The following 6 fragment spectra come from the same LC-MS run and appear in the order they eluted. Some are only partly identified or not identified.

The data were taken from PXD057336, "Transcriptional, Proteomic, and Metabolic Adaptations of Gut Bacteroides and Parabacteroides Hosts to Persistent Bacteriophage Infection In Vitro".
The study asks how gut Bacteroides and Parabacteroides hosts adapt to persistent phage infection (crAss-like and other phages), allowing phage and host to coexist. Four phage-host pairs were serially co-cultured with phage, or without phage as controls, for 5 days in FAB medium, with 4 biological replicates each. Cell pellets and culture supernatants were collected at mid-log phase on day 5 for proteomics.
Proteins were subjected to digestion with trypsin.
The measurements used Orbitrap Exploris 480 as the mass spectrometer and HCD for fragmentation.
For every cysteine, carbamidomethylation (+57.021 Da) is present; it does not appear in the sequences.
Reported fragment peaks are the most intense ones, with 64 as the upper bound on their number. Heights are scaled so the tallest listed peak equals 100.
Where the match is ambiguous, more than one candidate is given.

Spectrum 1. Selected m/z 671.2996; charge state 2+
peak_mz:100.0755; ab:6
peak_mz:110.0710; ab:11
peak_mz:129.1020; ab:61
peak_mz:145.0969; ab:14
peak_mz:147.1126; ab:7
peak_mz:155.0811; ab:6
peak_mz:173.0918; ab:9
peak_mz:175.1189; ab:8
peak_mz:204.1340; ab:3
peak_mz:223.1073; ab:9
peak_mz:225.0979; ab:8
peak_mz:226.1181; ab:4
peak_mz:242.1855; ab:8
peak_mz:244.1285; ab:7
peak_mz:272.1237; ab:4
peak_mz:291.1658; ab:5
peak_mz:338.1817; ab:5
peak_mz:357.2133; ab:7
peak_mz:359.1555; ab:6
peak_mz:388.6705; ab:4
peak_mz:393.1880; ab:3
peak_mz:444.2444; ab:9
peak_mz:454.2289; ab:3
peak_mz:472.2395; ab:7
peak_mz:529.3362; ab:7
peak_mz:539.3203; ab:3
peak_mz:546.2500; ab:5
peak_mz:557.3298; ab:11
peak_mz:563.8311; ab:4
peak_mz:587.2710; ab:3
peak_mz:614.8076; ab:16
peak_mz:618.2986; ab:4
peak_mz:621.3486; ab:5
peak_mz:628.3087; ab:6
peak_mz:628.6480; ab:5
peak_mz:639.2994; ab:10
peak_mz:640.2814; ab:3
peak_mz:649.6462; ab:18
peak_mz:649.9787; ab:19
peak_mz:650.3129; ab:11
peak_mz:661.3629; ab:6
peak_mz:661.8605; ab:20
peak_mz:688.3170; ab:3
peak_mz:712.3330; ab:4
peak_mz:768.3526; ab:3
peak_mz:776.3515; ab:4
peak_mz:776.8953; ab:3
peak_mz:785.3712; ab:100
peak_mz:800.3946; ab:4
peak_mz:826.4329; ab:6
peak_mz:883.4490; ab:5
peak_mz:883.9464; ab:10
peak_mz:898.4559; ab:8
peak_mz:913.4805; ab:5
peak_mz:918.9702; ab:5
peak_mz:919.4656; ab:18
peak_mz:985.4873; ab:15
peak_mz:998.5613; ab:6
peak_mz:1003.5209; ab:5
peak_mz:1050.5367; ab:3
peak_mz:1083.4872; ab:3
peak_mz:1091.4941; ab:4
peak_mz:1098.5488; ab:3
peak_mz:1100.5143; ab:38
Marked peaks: 147.1126 is y1 +K, 640.2814 is y5, 1091.4941 is y10, 546.2500 is y10++, 129.1020 is y1-H2O, 223.1073 is a2, 639.2994 is precursor-CH4SO++, 110.0710 is imm H
Candidate: SYGGSHIVM(ox)SCK
Confidence: fairly confident, 90%
Modifications: oxidation on M9; Calculated monoisotopic mass: 1340.5853 Da
Further peaks fit a co-eluting peptide: IKDSLPTGSMHR, 2+, precursor 671.35. Ions: 175.1189 is y1, 242.1855 is b2, 357.2133 is b3, 444.2444 is b4, 557.3298 is b5, 587.2710 is y5, 688.3170 is y6, 785.3712 is y7, 898.4559 is y8, 985.4873 is y9, 1100.5143 is y10

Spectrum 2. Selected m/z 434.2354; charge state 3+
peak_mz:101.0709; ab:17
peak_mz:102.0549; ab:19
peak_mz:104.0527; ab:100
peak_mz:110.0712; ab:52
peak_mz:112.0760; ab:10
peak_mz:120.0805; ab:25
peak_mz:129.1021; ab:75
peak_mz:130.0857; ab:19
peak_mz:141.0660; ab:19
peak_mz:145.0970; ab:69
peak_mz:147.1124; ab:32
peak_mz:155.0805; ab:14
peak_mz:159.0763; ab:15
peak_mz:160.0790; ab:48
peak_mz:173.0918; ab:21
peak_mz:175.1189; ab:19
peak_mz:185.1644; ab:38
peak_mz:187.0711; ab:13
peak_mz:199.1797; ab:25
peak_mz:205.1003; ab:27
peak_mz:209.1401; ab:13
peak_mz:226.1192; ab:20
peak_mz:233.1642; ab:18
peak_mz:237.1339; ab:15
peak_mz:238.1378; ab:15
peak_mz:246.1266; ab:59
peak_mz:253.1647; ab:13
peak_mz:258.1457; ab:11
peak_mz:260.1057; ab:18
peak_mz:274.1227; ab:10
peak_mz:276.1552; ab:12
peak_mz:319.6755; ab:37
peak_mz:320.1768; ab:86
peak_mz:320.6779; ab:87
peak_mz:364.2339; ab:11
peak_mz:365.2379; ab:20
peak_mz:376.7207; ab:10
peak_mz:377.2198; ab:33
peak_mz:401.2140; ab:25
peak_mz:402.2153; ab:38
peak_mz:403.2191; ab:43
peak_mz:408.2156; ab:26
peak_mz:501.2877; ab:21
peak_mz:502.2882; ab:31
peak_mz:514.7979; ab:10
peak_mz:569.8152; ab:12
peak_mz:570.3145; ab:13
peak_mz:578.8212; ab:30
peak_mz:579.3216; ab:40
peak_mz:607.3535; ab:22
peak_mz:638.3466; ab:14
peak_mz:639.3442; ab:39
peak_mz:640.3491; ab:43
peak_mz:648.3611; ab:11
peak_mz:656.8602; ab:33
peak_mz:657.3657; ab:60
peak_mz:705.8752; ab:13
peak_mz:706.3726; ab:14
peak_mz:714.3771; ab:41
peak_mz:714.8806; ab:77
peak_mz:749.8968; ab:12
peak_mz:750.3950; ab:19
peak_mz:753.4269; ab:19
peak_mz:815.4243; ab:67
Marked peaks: 147.1124 is y1 +K, 815.4243 is y7, 408.2156 is y7++, 129.1021 is y1-H2O, 130.0857 is y1-NH3, 185.1644 is a2, 101.0709 is imm Q, 102.0549 is imm E
Candidate: IVCIPQDKEAK
Confidence: tentative, 60%

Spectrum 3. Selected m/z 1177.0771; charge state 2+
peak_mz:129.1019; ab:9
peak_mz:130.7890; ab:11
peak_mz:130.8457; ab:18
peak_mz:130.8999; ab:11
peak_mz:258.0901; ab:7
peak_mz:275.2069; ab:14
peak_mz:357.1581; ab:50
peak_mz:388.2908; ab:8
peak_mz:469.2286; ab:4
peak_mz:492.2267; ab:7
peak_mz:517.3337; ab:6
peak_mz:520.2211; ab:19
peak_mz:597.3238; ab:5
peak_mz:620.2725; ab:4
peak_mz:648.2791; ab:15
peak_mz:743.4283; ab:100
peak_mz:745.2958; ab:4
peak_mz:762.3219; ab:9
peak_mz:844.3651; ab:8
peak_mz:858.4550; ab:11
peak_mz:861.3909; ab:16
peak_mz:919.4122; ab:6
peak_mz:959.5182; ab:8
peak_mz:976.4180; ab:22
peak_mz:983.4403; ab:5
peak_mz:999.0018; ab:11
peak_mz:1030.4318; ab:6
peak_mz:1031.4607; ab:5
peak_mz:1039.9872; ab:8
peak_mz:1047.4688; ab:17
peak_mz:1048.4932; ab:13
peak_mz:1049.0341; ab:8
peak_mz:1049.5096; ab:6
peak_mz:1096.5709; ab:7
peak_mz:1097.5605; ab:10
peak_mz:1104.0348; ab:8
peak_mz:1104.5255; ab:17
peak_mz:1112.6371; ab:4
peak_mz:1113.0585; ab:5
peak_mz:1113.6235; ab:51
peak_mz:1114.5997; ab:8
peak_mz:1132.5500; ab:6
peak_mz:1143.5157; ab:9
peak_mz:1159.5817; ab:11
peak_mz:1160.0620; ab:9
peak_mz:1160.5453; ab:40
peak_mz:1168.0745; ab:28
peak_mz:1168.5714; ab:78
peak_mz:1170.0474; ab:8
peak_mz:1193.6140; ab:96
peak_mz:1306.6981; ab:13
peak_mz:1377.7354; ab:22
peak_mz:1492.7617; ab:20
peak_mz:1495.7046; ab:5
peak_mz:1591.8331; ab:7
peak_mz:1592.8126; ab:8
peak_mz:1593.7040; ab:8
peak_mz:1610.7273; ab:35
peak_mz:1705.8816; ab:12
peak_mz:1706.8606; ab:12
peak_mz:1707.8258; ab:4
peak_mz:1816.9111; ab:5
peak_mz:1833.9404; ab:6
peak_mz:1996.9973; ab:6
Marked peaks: 275.2069 is y2 +KK, 388.2908 is y3 +I, 517.3337 is y4 +E, 743.4283 is y6 +PE, 858.4550 is y7 +D, 1096.5709 is y9 +HT, 1193.6140 is y10 +P, 1306.6981 is y11 +L, 1377.7354 is y12 +A, 1492.7617 is y13 +D, 1591.8331 is y14 +V, 1705.8816 is y15 +N, 1833.9404 is y16 +Q, 1996.9973 is y17 +Y, 999.0018 is y17++, 258.0901 is b2 +CP, 357.1581 is b3 +V, 520.2211 is b4 +Y, 648.2791 is b5 +Q, 762.3219 is b6 +N, 861.3909 is b7 +V, 976.4180 is b8 +D, 1160.5453 is b10 +AL, 1495.7046 is b13 +PHT, 1610.7273 is b14 +D, 983.4403 is b17++ +PEE, 129.1019 is y1-H2O, 1816.9111 is y16-NH3, 745.2958 is b6-NH3, 844.3651 is b7-NH3, 1030.4318 is b9-NH3, 1143.5157 is b10-NH3, 1593.7040 is b14-NH3, 1031.4607 is b18-NH3++, 492.2267 is a4, 1132.5500 is a10, 1168.0745 is precursor-H2O++, 1168.5714 is precursor-NH3++, 469.2286 is internal PEEI, 597.3238 is internal PEEIK
Candidate: CPVYQNVDALPHTDPEEIKK
Confidence: confident, 99%
Modifications: only the fixed ones; Calculated monoisotopic mass: 2352.1420 Da

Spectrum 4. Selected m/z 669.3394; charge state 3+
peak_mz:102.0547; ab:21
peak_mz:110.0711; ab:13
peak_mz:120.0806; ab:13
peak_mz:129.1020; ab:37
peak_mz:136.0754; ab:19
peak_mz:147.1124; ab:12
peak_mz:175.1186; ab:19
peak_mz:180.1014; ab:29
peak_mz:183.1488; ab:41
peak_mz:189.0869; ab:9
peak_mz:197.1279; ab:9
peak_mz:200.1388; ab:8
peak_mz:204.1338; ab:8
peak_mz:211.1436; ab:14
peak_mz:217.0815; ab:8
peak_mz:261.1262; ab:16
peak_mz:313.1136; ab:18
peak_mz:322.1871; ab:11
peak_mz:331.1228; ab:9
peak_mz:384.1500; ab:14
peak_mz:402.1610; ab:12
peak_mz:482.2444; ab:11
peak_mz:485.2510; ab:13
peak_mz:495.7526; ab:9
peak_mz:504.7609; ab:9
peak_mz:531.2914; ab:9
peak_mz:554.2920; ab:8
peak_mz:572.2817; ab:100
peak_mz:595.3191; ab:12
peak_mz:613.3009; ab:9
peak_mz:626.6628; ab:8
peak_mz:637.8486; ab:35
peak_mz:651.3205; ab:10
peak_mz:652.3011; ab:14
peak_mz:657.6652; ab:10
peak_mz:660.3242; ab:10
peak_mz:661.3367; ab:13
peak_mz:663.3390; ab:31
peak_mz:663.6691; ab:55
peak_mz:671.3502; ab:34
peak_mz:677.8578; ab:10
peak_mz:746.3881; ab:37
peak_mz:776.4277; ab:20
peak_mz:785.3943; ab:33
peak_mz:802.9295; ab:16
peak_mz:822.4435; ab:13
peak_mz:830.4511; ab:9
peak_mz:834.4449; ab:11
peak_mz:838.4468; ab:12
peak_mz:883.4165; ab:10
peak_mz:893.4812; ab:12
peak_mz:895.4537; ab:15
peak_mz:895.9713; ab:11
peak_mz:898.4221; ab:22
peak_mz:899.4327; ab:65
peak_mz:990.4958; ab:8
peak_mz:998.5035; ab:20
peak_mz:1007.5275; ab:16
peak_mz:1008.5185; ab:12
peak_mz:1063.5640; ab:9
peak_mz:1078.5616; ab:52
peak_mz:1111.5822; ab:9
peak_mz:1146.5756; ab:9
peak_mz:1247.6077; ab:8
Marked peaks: 175.1186 is y1 +R, 322.1871 is y2 +F, 485.2510 is y3 +Y, 572.2817 is y4 +S, 671.3502 is y5 +V, 785.3943 is y6 +N, 899.4327 is y7 +N, 998.5035 is y8 +V, 1111.5822 is y9 +L, 677.8578 is y11++ +DK, 746.3881 is y12++ +H, 802.9295 is y13++ +L, 838.4468 is y14++ +A, 217.0815 is b2 +ES, 331.1228 is b3 +N, 402.1610 is b4 +A, 652.3011 is b6 +LH, 1008.5185 is b9 +DKL, 504.7609 is b9++, 554.2920 is b10++ +V, 313.1136 is b3-H2O, 384.1500 is b4-H2O, 990.4958 is b9-H2O, 495.7526 is b9-H2O++, 102.0547 is a1, 189.0869 is a2, 663.3390 is precursor-H2O+++, 663.6691 is precursor-NH3+++, 110.0711 is imm H, 120.0806 is imm F, 136.0754 is imm Y
Candidate: ESNALHDKLVNNVSYFR
Confidence: confident, 99%
Modifications: none; Calculated monoisotopic mass: 2005.0017 Da; Taxon: Bacteroides intestinalis

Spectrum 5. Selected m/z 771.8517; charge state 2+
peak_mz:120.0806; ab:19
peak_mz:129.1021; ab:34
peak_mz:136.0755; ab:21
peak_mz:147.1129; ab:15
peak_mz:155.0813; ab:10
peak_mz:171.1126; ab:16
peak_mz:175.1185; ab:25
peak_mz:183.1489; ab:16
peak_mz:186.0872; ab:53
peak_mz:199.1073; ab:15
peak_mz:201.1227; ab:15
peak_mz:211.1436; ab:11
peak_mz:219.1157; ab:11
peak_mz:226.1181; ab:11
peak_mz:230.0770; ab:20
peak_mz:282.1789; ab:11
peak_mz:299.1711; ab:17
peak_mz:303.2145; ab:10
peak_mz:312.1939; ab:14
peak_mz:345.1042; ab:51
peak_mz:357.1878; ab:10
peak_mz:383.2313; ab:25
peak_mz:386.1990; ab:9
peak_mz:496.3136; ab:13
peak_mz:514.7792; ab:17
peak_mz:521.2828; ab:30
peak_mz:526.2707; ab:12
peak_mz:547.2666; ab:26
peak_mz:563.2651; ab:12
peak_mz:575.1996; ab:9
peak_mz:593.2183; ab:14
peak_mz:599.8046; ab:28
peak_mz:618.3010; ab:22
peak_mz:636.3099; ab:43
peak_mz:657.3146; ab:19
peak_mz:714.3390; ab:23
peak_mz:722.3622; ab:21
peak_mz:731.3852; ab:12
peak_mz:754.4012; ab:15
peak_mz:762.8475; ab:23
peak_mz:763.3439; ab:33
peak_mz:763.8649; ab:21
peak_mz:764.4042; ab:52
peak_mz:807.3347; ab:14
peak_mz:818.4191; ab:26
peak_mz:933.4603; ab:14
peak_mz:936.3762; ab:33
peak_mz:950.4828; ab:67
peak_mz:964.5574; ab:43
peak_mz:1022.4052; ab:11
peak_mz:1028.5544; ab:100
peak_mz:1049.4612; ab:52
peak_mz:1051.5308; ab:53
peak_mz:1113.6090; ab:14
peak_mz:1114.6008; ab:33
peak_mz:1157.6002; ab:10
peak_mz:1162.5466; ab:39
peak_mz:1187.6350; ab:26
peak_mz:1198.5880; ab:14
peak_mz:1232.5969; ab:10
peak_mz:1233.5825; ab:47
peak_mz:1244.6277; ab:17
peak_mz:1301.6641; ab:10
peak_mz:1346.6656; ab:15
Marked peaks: 175.1185 is y1 +R, 521.2828 is y4 +FQA, 636.3099 is y5 +D, 764.4042 is y6 +K, 950.4828 is y7 +W, 1051.5308 is y8 +T, 526.2707 is y8++, 599.8046 is y9++ +F, 657.3146 is y10++ +D, 714.3390 is y11++ +N, 230.0770 is b2 +DN, 345.1042 is b3 +D, 593.2183 is b5 +FT, 357.1878 is y3-NH3, 618.3010 is y5-H2O, 933.4603 is y7-NH3, 762.8475 is precursor-H2O++, 763.3439 is precursor-NH3++, 120.0806 is imm F
Candidate: DNDFTWKDFQAR
Confidence: confident, 99%
Modifications: none; Calculated monoisotopic mass: 1541.6899 Da

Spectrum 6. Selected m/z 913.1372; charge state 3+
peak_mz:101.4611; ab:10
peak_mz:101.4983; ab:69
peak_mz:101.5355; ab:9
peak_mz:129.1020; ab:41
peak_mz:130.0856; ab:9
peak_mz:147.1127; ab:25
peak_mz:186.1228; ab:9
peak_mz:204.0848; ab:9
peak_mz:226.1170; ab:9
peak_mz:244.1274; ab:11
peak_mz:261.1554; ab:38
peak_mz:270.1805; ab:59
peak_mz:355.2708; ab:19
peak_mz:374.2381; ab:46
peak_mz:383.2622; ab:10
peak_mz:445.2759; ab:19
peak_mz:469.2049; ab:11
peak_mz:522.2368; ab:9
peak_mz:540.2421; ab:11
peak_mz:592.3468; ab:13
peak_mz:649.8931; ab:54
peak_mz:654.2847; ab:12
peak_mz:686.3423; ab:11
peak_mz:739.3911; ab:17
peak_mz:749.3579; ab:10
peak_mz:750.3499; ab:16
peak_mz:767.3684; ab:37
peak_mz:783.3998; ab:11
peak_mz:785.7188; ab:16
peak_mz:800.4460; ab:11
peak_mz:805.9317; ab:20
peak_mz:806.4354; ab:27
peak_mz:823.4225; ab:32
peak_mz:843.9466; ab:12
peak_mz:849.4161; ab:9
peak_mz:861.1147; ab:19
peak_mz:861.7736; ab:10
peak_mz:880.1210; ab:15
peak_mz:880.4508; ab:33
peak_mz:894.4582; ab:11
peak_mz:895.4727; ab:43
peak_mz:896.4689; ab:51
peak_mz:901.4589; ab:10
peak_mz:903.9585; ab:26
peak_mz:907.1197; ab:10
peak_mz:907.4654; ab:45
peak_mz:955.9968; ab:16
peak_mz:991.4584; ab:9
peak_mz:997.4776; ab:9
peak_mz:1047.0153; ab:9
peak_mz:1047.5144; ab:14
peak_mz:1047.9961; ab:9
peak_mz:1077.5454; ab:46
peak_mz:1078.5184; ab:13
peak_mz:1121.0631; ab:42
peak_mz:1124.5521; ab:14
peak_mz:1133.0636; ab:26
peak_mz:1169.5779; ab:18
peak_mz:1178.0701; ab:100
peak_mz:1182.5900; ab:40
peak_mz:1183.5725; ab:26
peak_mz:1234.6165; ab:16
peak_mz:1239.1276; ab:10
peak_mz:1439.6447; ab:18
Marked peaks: 147.1127 is y1 +K, 261.1554 is y2 +N, 374.2381 is y3 +I, 649.8931 is y12++, 843.9466 is y16++, 955.9968 is y18++ +SH, 1077.5454 is y21++ +GGE, 1121.0631 is y22++ +S, 1178.0701 is y23++ +N, 1234.6165 is y24++ +I, 861.1147 is y25+++ +L, 880.1210 is y26+++ +G, 270.1805 is b3 +VGL, 383.2622 is b4 +I, 1439.6447 is b15, 997.4776 is b20++, 1047.0153 is b21++ +V, 1133.0636 is b23++ +TA, 1182.5900 is b24++ +V, 1239.1276 is b25++ +I, 130.0856 is y1-NH3, 244.1274 is y2-NH3, 806.4354 is y15-H2O++, 903.9585 is y17-NH3++, 1169.5779 is y23-NH3++, 654.2847 is b14-NH3++, 1124.5521 is b23-NH3++, 129.1020 is a2, 355.2708 is a4, 907.4654 is precursor-NH3+++, 880.4508 is y26+++ iso1, 1047.5144 is b21++ iso1
Candidate: VGLINSGGESHGESDLRDAVVTAVINK
Confidence: confident, 99%
Modifications: none; Calculated monoisotopic mass: 2736.4042 Da